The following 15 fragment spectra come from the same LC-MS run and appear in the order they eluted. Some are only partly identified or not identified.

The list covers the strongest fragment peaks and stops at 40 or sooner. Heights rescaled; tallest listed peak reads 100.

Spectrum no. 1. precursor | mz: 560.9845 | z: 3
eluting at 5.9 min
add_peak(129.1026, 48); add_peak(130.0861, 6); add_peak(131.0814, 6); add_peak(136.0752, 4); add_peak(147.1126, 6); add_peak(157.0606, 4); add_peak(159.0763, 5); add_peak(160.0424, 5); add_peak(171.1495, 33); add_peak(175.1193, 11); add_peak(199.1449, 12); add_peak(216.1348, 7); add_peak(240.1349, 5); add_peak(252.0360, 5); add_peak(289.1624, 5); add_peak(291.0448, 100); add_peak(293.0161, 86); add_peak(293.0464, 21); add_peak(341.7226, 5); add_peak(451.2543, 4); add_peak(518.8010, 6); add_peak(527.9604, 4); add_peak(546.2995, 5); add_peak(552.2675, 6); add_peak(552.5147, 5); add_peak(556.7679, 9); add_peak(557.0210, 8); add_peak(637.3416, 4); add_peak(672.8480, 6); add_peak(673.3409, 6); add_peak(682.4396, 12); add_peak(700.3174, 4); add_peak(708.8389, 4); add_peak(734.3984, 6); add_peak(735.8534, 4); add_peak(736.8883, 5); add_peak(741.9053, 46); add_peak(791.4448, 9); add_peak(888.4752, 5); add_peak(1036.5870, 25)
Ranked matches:
  VVGSSSKPQEPPKGKR (probable)
Modifications: none
Chemical formula: C72H125N23O23
Calculated monoisotopic mass: 1679.9319 Da
Precursor error: -0.1 ppm
Protein: DNA repair protein XRCC1 (Xrcc1, Q60596)
Assignments:
m/z 171.15: a2
m/z 175.12: y1
m/z 199.14: b2
m/z 341.72: y6(2+)
m/z 518.80: y9(2+)
m/z 527.96: y15(3+)
m/z 682.44: y6
m/z 741.91: y14(2+)
m/z 791.44: y15(2+)
m/z 1036.59: y9

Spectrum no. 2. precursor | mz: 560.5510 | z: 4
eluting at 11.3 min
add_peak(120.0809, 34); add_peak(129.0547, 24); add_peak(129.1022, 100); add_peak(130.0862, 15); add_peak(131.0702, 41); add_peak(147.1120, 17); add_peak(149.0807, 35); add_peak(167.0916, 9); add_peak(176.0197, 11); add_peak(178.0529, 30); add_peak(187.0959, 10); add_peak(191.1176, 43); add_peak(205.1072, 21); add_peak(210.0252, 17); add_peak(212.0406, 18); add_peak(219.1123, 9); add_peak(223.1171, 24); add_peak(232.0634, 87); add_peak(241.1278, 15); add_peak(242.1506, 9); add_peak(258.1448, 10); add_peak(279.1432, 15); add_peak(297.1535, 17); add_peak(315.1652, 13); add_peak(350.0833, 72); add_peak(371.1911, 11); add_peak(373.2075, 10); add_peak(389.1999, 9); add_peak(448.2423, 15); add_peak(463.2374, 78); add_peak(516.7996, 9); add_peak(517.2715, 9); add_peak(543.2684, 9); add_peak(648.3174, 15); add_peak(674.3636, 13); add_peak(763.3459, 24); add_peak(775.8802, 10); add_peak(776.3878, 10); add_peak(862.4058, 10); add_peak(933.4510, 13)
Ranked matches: not identified

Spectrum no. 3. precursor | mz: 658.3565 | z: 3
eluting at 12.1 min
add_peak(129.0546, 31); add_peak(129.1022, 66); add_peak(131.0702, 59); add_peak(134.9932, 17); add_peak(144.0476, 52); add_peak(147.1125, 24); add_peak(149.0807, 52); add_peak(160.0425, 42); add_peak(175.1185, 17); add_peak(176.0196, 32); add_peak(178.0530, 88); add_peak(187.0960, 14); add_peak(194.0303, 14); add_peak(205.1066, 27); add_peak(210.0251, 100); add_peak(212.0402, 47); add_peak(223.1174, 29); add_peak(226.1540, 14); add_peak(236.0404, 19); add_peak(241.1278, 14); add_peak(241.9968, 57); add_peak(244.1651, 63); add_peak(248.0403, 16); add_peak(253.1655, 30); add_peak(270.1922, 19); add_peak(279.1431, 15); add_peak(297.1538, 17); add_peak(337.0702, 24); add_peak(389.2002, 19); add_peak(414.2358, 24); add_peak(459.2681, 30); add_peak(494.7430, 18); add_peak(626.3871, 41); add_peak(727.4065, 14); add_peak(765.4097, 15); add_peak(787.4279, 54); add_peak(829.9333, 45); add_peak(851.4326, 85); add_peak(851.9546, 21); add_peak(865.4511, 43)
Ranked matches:
  IRPPGGAREPQIQEEAPK (probable)
Modifications: none
Chemical formula: C85H141N27O27
Calculated monoisotopic mass: 1972.0490 Da
Precursor error: -0.7 ppm
Protein: RIKEN cDNA 4930407I10 gene (4930407I10Rik, D3Z5T8)
Assignments:
m/z 129.10: y1-H2O
m/z 147.11: y1
m/z 175.12: b3-H2O(2+)
m/z 226.15: y2-H2O
m/z 244.17: y2
m/z 253.17: b2-NH3
m/z 270.19: b2
m/z 765.41: b14(2+)
m/z 829.93: b15(2+)
m/z 865.45: b16(2+)

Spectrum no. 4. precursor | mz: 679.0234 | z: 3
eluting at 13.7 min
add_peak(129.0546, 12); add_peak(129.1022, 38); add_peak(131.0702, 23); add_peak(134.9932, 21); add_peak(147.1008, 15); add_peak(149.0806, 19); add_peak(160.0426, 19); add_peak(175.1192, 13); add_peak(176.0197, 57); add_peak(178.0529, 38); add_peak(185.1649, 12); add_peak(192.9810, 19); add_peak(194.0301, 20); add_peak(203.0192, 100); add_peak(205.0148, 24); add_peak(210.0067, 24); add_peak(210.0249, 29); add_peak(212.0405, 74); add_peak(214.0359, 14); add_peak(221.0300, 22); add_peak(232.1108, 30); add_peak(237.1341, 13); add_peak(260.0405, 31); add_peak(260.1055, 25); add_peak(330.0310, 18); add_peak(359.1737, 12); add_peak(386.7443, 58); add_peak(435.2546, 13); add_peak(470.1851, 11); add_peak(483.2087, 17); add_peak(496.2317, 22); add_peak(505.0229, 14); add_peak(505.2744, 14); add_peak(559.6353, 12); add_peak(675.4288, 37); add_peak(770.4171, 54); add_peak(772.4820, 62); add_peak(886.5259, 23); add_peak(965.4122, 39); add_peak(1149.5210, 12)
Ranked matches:
  C(cam)VVHPEAGDLANPPKKFR (probable)
Modifications: carbamidomethylation on C1
Chemical formula: C90H143N27O25S
Calculated monoisotopic mass: 2034.0469 Da
Precursor error: +0.7 ppm
Protein: Inositol 1,4,5-trisphosphate-gated calcium channel ITPR2 (Itpr2, Q9Z329)
Assignments:
m/z 175.12: y1
m/z 232.11: a2
m/z 260.11: b2
m/z 359.17: b3
m/z 386.74: y6(2+)
m/z 435.25: y7-NH3(2+)
m/z 470.19: internal-PEAGD
m/z 483.21: b9(2+)
m/z 496.23: b4
m/z 559.64: y15(3+)
m/z 675.43: y5
m/z 770.42: y14(2+)
m/z 772.48: y6
m/z 886.53: y7
m/z 965.41: b9

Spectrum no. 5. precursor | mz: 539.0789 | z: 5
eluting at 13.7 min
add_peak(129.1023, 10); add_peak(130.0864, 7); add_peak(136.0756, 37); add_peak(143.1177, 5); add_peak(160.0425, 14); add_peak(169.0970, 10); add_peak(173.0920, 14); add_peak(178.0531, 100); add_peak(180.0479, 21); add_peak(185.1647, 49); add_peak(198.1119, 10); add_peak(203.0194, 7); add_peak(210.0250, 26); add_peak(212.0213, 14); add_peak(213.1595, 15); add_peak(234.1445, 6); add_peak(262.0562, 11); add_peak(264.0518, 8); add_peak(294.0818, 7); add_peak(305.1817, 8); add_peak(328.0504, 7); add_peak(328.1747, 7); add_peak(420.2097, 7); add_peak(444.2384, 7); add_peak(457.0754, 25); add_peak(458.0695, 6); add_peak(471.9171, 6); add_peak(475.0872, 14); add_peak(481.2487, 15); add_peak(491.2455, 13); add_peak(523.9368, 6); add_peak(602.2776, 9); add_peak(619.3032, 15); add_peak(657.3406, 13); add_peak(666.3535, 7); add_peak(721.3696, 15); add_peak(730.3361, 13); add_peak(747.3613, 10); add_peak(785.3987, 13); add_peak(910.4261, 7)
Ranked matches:
  VIPALGKSPPHHSGFQQYQQADASK (probable)
Modifications: none
Chemical formula: C120H183N35O36
Calculated monoisotopic mass: 2690.3565 Da
Precursor error: +0.6 ppm
Protein: Nonsense-mediated mRNA decay factor SMG7 (Smg7, Q5RJH6)
Assignments:
m/z 129.10: y1-H2O
m/z 130.09: y1-NH3
m/z 136.08: imm Y
m/z 185.16: a2
m/z 213.16: b2
m/z 234.14: y2
m/z 305.18: y3
m/z 420.21: y4
m/z 491.25: y5
m/z 602.28: y6-NH3
m/z 619.30: y6
m/z 730.34: y7-NH3
m/z 747.36: y7
m/z 910.43: y8

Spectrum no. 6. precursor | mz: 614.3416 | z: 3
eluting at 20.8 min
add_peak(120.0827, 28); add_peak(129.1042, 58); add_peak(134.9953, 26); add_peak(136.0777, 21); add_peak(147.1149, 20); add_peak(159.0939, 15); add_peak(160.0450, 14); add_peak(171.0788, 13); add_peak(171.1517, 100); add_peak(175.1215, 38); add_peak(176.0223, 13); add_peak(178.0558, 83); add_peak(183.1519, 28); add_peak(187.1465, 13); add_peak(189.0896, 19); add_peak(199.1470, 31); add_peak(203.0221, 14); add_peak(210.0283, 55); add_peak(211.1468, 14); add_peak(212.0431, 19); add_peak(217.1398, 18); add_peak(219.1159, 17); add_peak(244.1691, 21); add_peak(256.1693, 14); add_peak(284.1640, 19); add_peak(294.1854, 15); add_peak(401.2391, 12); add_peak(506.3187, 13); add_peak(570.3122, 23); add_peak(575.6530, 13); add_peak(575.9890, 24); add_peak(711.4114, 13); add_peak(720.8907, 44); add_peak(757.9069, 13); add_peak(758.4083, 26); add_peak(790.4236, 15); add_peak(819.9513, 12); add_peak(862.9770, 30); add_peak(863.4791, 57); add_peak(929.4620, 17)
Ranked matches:
  MLRPVNLSGWRAPGMR (uncertain)
Assignments:
m/z 159.09: imm W
m/z 175.12: y1
m/z 217.14: a2
m/z 401.24: b3
m/z 720.89: y13(2+)
m/z 790.42: y14-NH3(2+)

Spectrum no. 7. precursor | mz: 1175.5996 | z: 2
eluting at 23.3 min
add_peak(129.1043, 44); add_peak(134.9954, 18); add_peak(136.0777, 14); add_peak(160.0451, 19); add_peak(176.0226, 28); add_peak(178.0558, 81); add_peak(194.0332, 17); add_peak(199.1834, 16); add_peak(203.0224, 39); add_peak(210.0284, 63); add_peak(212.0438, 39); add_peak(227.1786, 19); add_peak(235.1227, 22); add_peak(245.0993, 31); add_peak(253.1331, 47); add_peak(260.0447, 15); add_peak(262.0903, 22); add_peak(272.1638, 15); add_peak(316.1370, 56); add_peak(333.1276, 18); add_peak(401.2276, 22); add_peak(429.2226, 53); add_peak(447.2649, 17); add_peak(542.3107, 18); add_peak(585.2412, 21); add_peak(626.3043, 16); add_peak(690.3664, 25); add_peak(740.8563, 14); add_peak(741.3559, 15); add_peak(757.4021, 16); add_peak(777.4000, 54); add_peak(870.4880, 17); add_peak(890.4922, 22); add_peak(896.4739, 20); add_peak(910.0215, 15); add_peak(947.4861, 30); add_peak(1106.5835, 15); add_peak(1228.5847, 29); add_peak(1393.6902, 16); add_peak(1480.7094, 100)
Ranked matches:
  LLSQPM(ox)ALPPC(cam)TEPTFQGLPH (probable)
Modifications: oxidation on M6 and carbamidomethylation on C11
Chemical formula: C105H164N26O31S2
Calculated monoisotopic mass: 2349.1497 Da
Precursor error: +14.9 ppm
Protein: Uncharacterized protein C1orf50 homolog (Q5EBG8)
Assignments:
m/z 199.18: a2
m/z 227.18: b2
m/z 235.12: y2-H2O
m/z 253.13: y2
m/z 316.14: internal-PM(ox)A
m/z 429.22: internal-PM(ox)AL
m/z 585.24: internal-PPC(cam)TE
m/z 740.86: y13(2+)
m/z 741.36: y13(2+) M+1
m/z 757.40: b7
m/z 870.49: b8
m/z 896.47: y8
m/z 1480.71: y13

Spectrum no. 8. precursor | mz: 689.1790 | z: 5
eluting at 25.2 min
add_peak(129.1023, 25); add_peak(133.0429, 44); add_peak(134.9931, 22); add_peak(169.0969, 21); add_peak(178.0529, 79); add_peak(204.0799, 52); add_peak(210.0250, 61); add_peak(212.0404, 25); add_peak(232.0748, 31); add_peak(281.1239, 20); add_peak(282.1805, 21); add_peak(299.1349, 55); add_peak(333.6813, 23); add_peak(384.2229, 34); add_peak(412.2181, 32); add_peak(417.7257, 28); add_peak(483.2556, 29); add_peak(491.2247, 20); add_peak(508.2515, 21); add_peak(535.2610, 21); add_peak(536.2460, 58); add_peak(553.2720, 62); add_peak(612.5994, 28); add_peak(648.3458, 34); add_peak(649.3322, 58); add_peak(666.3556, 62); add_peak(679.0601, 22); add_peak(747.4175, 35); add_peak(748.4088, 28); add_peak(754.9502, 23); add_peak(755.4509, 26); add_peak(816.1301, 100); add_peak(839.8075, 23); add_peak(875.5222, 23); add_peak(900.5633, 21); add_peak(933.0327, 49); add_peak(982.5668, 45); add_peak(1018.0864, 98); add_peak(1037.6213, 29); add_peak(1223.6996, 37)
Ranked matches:
  QGNGPVLVC(cam)APSNIAVDQLTEKIHQTGLKVVR (probable)
Modifications: carbamidomethylation on C9
Chemical formula: C149H253N45O46S
Calculated monoisotopic mass: 3440.8562 Da
Precursor error: +0.7 ppm
Protein: Regulator of nonsense transcripts 1 (Upf1, Q9EPU0)
Assignments:
m/z 133.04: imm C(cam)
m/z 169.10: internal-AP
m/z 204.08: internal-C(cam)A-CO
m/z 232.07: internal-C(cam)A
m/z 281.12: internal-PSN-H2O
m/z 299.13: internal-PSN
m/z 412.22: internal-PSNI
m/z 483.26: internal-PSNIA
m/z 535.26: b6-H2O
m/z 536.25: b6-NH3
m/z 553.27: b6
m/z 648.35: b7-H2O
m/z 649.33: b7-NH3
m/z 666.36: b7
m/z 679.06: y18(3+)
m/z 747.42: b8-H2O
m/z 754.95: y13(2+)
m/z 755.45: y13(2+) M+1
m/z 816.13: y22(3+)
m/z 839.81: y23(3+)
m/z 875.52: y15(2+)
m/z 900.56: y8
m/z 933.03: y16(2+)
m/z 982.57: y17(2+)
m/z 1018.09: y18(2+)
m/z 1037.62: y9
m/z 1223.70: y22(2+)

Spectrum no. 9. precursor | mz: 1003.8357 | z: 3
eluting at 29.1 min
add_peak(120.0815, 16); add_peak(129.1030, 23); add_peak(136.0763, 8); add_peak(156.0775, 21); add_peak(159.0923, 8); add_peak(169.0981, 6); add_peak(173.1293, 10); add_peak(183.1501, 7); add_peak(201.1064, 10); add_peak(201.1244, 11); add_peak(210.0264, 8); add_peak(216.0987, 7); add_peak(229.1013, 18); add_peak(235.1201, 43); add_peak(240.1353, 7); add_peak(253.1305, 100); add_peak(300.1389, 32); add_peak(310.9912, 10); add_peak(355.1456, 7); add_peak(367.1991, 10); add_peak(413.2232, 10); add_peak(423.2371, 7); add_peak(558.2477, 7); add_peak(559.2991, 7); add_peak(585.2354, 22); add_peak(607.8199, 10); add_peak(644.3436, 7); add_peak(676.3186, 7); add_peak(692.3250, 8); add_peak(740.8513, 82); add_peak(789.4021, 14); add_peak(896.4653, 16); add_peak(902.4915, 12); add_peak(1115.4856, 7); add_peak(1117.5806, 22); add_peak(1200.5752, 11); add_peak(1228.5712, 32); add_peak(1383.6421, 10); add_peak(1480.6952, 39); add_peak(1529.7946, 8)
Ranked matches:
  IGMMDKLLSQPMALPPC(cam)TEPTFQGLPH (probable)
Modifications: carbamidomethylation on C17
Chemical formula: C133H213N33O38S4
Calculated monoisotopic mass: 3008.4632 Da
Precursor error: +7.3 ppm
Protein: Uncharacterized protein C1orf50 homolog (Q5EBG8)
Assignments:
m/z 120.08: imm F
m/z 156.08: y1
m/z 173.13: internal-LS-CO
m/z 201.11: internal-PM-CO
m/z 201.12: internal-LS
m/z 216.10: internal-SQ
m/z 229.10: internal-PM
m/z 235.12: y2-H2O
m/z 253.13: y2
m/z 300.14: internal-PMA
m/z 355.15: internal-PPC(cam)
m/z 413.22: internal-PMAL
m/z 423.24: y4
m/z 559.30: b10(2+)
m/z 585.24: internal-PPC(cam)TE
m/z 607.82: b11(2+)
m/z 644.34: internal-PTFQGL
m/z 676.32: b6
m/z 692.33: y12(2+)
m/z 740.85: y13(2+)
m/z 789.40: b7
m/z 896.47: y8
m/z 902.49: b8
m/z 1117.58: b10
m/z 1383.64: y12
m/z 1480.70: y13
m/z 1529.79: b14

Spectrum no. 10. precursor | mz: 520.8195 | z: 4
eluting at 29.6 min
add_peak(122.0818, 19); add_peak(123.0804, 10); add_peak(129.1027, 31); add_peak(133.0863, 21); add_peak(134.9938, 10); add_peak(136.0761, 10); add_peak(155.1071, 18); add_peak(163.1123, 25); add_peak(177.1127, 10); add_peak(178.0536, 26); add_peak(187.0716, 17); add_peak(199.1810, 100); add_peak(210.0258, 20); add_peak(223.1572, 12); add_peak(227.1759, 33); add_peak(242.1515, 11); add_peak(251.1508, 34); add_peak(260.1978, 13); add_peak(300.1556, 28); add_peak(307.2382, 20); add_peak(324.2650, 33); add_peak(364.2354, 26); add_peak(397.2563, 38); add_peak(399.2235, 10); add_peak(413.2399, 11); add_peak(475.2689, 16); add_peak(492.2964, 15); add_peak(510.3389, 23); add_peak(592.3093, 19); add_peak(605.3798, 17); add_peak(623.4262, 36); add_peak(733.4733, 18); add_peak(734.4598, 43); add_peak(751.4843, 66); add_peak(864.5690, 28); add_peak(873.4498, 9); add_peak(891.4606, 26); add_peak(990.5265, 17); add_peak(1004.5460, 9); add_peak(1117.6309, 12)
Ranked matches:
  LLGEIVKYSNVIQLLHIK (secure)
Modifications: none
Chemical formula: C98H166N24O25
Calculated monoisotopic mass: 2079.2456 Da
Precursor error: +1.6 ppm
Protein: Inositol 1,4,5-trisphosphate-gated calcium channel ITPR2 (Itpr2, Q9Z329)
Assignments:
m/z 129.10: y1-H2O
m/z 136.08: imm Y
m/z 187.07: internal-GE
m/z 199.18: a2
m/z 223.16: internal-LH-CO
m/z 227.18: b2
m/z 242.15: internal-IQ
m/z 251.15: internal-LH
m/z 260.20: y2
m/z 300.16: internal-LGE
m/z 364.24: internal-LLH
m/z 397.26: y3
m/z 399.22: internal-GEIV
m/z 413.24: b4
m/z 492.30: internal-QLLH
m/z 510.34: y4
m/z 623.43: y5
m/z 734.46: y6-NH3
m/z 751.48: y6
m/z 864.57: y7
m/z 1117.63: b10

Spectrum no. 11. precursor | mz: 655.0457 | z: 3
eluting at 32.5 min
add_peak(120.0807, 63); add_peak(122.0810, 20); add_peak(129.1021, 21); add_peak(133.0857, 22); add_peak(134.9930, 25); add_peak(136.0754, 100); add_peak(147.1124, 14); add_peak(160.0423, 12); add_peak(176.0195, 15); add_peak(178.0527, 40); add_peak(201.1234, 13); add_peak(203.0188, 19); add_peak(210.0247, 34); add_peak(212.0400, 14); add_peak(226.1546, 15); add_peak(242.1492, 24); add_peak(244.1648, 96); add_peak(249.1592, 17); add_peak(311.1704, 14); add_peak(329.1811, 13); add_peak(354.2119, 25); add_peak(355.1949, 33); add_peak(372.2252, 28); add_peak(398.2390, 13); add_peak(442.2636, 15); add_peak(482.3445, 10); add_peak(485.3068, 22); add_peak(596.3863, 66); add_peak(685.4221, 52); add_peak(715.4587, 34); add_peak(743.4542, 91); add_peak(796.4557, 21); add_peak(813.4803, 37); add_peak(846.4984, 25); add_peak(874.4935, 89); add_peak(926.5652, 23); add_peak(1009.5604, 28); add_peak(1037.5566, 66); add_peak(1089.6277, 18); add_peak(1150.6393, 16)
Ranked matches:
  RLLVNFMYLQSLLQPK (secure)
Modifications: none
Chemical formula: C92H151N23O22S
Calculated monoisotopic mass: 1962.1125 Da
Precursor error: +1.4 ppm
Protein: Nonsense-mediated mRNA decay factor SMG5 (Smg5, Q6ZPY2)
Assignments:
m/z 120.08: imm F
m/z 129.10: y1-H2O
m/z 136.08: imm Y
m/z 147.11: y1
m/z 201.12: internal-SL
m/z 226.15: y2-H2O
m/z 242.15: internal-LQ
m/z 244.16: y2
m/z 311.17: internal-LQS-H2O
m/z 329.18: internal-LQS
m/z 354.21: y3-H2O
m/z 355.19: y3-NH3
m/z 372.23: y3
m/z 398.24: y7-H2O(2+)
m/z 442.26: internal-LQSL
m/z 482.34: b4
m/z 485.31: y4
m/z 596.39: b5
m/z 685.42: y6
m/z 715.46: a6
m/z 743.45: b6
m/z 796.46: b13(2+)
m/z 813.48: y7
m/z 846.50: a7
m/z 874.49: b7
m/z 926.57: y8
m/z 1009.56: a8
m/z 1037.56: b8
m/z 1089.63: y9
m/z 1150.64: b9

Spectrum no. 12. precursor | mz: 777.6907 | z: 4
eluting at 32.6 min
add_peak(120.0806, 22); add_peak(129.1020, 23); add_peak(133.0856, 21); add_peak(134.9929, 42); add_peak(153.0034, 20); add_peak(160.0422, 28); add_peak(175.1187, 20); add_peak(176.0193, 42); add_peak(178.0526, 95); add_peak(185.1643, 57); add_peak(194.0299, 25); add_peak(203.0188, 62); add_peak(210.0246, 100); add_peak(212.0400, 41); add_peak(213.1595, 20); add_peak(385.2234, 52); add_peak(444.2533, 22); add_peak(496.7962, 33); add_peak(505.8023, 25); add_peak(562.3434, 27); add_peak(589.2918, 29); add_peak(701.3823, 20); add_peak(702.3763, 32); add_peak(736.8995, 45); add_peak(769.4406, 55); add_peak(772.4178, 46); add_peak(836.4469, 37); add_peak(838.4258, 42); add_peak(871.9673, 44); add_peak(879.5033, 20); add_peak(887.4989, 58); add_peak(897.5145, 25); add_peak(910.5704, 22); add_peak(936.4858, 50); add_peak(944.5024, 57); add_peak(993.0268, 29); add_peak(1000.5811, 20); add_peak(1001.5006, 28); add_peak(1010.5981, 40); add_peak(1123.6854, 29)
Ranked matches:
  GLLRPSTATLLLEAQAATGFLVDPVRNQR (probable)
Modifications: none
Chemical formula: C137H231N41O41
Calculated monoisotopic mass: 3106.7251 Da
Precursor error: +2.8 ppm
Protein: Plectin (Plec, Q9QXS1)
Assignments:
m/z 120.08: imm F
m/z 175.12: y1
m/z 185.16: internal-LV-CO
m/z 213.16: internal-LV
m/z 385.22: y6(2+)
m/z 496.80: b10-H2O(2+)
m/z 505.80: b10(2+)
m/z 562.34: b11(2+)
m/z 701.38: y12(2+)
m/z 736.90: y13(2+)
m/z 769.44: y6
m/z 772.42: y14(2+)
m/z 836.45: y15(2+)
m/z 871.97: y16(2+)
m/z 879.50: b9-H2O
m/z 897.51: b9
m/z 936.49: y17(2+)
m/z 993.03: y18(2+)
m/z 1010.60: b10
m/z 1123.69: b11

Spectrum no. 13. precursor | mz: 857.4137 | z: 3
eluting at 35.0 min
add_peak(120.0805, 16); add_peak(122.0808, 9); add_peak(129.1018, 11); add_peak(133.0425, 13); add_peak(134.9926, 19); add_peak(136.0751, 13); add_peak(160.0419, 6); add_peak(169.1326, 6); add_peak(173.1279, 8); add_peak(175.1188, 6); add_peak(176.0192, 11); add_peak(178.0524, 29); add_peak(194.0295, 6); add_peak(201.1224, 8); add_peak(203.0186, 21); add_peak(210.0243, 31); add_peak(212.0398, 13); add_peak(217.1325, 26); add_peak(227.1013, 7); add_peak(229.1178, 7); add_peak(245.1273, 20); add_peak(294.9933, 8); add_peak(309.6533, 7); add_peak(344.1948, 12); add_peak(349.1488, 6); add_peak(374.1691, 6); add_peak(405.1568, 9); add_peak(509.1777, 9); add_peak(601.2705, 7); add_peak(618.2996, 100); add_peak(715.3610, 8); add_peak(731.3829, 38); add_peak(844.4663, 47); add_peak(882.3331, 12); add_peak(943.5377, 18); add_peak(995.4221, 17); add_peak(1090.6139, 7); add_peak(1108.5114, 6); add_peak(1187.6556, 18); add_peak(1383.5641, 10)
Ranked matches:
  QGYC(cam)PEFLLDC(cam)PFVLLPVC(cam)SR (secure)
Modifications: carbamidomethylation on C4, carbamidomethylation on C11 and carbamidomethylation on C19
Chemical formula: C116H176N28O32S3
Calculated monoisotopic mass: 2569.2168 Da
Precursor error: +1.0 ppm
Protein: WAP four-disulfide core domain protein 15A (Wfdc15a, Q8BH89)
Assignments:
m/z 120.08: imm F
m/z 133.04: imm C(cam)
m/z 136.08: imm Y
m/z 175.12: y1
m/z 201.12: internal-LD-CO
m/z 217.13: internal-PF-CO
m/z 227.10: internal-PE
m/z 229.12: internal-LD
m/z 245.13: internal-PF
m/z 309.65: y5(2+)
m/z 344.19: internal-PFV
m/z 349.15: b3
m/z 374.17: internal-PEF
m/z 405.16: y3-NH3
m/z 509.18: b4
m/z 601.27: y5-NH3
m/z 618.30: y5
m/z 715.36: internal-PEFLLD
m/z 731.38: y6
m/z 844.47: y7
m/z 882.33: b7
m/z 943.54: y8
m/z 995.42: b8
m/z 1108.51: b9
m/z 1187.66: y10
m/z 1383.56: b11

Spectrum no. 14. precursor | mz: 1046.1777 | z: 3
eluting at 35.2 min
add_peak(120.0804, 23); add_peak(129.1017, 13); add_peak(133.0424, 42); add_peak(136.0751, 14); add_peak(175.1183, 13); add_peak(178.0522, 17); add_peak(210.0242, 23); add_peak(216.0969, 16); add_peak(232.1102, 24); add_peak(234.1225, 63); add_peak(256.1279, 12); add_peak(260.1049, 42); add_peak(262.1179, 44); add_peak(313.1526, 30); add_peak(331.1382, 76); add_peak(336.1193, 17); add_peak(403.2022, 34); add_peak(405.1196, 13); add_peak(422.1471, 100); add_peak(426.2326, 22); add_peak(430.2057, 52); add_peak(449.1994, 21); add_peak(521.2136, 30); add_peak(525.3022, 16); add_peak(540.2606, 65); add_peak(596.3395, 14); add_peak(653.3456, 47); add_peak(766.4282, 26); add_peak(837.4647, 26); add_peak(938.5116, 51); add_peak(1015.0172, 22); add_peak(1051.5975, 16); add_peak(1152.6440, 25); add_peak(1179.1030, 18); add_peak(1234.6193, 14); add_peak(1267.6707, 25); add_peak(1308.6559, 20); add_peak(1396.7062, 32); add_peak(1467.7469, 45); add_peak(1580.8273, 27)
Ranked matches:
  NFC(cam)VMQSQIGYDILAEDTITALLHNNR (secure)
Modifications: carbamidomethylation on C3
Chemical formula: C135H214N38O44S2
Calculated monoisotopic mass: 3135.5118 Da
Precursor error: -0.2 ppm
Protein: Inositol 1,4,5-trisphosphate-gated calcium channel ITPR2 (Itpr2, Q9Z329)
Assignments:
m/z 120.08: imm F
m/z 133.04: imm C(cam)
m/z 136.08: imm Y
m/z 175.12: y1
m/z 216.10: internal-QS
m/z 232.11: internal-C(cam)V-CO
m/z 234.12: a2
m/z 260.10: internal-C(cam)V
m/z 262.12: b2
m/z 336.12: internal-GYD
m/z 403.20: y3
m/z 405.12: b3-NH3
m/z 422.15: b3
m/z 449.20: internal-IGYD
m/z 521.21: b4
m/z 540.26: y4
m/z 653.35: y5
m/z 766.43: y6
m/z 837.46: y7
m/z 938.51: y8
m/z 1015.02: y18(2+)
m/z 1051.60: y9
m/z 1152.64: y10
m/z 1179.10: y21(2+)
m/z 1234.62: y22-NH3(2+)
m/z 1267.67: y11
m/z 1308.66: y23(2+)
m/z 1396.71: y12
m/z 1467.75: y13
m/z 1580.83: y14

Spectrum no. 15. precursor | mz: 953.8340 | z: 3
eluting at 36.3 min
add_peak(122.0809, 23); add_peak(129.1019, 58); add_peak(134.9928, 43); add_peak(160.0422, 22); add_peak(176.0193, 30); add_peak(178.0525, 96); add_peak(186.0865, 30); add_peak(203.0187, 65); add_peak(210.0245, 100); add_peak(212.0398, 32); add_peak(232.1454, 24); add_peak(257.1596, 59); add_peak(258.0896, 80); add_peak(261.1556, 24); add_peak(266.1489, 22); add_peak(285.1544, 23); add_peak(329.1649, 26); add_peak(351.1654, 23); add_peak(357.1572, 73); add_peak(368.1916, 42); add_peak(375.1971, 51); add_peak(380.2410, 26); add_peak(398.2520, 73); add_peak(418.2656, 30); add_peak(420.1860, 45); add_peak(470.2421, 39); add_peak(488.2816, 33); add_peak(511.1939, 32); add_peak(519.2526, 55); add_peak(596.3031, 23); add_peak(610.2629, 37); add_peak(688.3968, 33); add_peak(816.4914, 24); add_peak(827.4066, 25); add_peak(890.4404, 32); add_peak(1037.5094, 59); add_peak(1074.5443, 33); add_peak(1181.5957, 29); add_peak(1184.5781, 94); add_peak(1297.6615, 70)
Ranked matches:
  GAGVTLNVLEM(ox)TADDLENALKTVINNK (probable)
Modifications: oxidation on M11
Chemical formula: C121H207N33O44S
Calculated monoisotopic mass: 2858.4695 Da
Precursor error: +3.7 ppm
Assignments:
m/z 129.10: y1-H2O
m/z 186.09: b3
m/z 257.16: a4
m/z 261.16: y2
m/z 285.15: b4
m/z 368.19: b5-H2O
m/z 375.20: y3
m/z 488.28: y4
m/z 596.30: b7-NH3
m/z 688.40: y6
m/z 816.49: y7
m/z 1074.54: y19(2+)

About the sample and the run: Organism of origin: Mus musculus. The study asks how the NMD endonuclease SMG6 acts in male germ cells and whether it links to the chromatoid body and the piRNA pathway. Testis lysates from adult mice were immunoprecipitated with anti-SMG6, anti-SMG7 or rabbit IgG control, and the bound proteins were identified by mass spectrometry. Conditions of this sample: material: testis lysate; treatment: immunoprecipitation with anti-SMG7. enzyme=trypsin. Tandem mass spectra were obtained on LTQ Orbitrap Elite by means of HCD fragmentation.